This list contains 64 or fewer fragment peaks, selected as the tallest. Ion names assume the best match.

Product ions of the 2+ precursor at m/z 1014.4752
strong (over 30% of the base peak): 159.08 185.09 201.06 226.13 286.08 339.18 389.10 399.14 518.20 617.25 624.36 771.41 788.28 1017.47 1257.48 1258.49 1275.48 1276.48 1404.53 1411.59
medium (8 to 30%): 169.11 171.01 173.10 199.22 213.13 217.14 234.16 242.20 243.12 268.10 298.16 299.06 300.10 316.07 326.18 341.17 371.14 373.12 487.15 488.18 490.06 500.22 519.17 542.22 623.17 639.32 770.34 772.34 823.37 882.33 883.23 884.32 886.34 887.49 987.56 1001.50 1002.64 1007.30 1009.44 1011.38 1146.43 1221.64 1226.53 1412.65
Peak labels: immonium W = 159.08; b2-18 = 185.09; y2-18 = 268.10; y2 = 286.08; b3-18 = 371.14; b3 = 389.10; y3 = 399.14; a4 = 490.06; b4-18 or y8-18^2 = 500.22; b4 = 518.20; b4 isotope = 519.17; b5 = 617.25; y5 = 624.36; y6 = 771.41; y6 isotope = 772.34; b7 = 882.33; y7 = 886.34; b8 = 1011.38; y8 = 1017.47; y9 = 1146.43; b10 = 1257.48; b10 isotope = 1258.49; y10 = 1275.48; y10 isotope = 1276.48; b11 = 1404.53; y11 = 1411.59; y11 isotope = 1412.65
Peptide candidates: {"SDWEVK[Label:13C(6)15N(2)]EEMDFPQLMK[Label:13C(6)15N(2)]": 0.99}
Mass error: +0.4 ppm; Share of listed intensity explained: 54%; Backbone bonds with an ion: 11 of 15; Source protein: Eukaryotic translation initiation factor 3 subunit D (EIF3D, O15371)

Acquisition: In terms of species, the sample is from Homo sapiens. Instrument used: Orbitrap Fusion. Fragments were measured at unit resolution, so match them within 0.5 m/z.